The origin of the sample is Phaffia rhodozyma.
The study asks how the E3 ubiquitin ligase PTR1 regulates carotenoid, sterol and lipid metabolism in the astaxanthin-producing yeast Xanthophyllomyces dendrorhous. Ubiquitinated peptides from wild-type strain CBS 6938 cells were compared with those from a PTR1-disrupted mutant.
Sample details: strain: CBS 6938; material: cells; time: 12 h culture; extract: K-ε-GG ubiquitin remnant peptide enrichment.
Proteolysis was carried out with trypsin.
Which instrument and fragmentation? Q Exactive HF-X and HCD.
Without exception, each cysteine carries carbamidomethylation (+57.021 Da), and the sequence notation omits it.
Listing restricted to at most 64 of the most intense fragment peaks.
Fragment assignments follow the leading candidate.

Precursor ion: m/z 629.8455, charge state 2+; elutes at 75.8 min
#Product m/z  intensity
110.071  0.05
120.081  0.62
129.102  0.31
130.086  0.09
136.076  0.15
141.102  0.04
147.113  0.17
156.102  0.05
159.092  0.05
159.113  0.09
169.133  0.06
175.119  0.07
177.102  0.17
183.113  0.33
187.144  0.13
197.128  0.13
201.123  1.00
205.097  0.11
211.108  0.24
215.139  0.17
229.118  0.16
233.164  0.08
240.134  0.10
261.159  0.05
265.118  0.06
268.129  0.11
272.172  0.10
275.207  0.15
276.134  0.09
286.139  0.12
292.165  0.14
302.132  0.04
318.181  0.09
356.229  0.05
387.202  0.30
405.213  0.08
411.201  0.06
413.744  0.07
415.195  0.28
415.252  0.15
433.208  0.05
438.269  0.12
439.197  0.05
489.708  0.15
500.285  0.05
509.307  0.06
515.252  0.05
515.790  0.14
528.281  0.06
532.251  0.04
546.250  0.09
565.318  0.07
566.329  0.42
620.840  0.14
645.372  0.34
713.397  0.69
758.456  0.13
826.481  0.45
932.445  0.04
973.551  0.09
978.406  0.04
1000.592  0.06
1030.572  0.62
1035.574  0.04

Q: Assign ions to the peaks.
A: 147.113 = y1 +K, 275.207 = y2 +K, 438.269 = y3 +Y, 509.307 = y4 +A, 566.329 = y5 +G, 713.397 = y6 +F, 826.481 = y7 +L, 413.744 = y7++, 973.551 = y8 +F, 1030.572 = y9 +G, 515.790 = y9++, 565.318 = y10++ +V, 229.118 = b2 +EV, 286.139 = b3 +G, 433.208 = b4 +F, 129.102 = y1-H2O, 130.086 = y1-NH3, 211.108 = b2-H2O, 268.129 = b3-H2O, 415.195 = b4-H2O, 528.281 = b5-H2O, 201.123 = a2, 405.213 = a4, 620.840 = precursor-H2O++, 177.102 = int GF-CO, 205.097 = int GF, 233.164 = int FL-CO, 261.159 = int FL, 276.134 = int FGA, 292.165 = int YK, 318.181 = int GFL, 439.197 = int FGAY, 120.081 = Imm-F, 136.076 = Imm-Y

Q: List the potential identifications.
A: EVGFLFGAYKK - 0.99

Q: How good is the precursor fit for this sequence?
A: Calculation gives m/z 629.8452, hence an error of +0.5 ppm.

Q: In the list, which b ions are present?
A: b2, b3 and b4.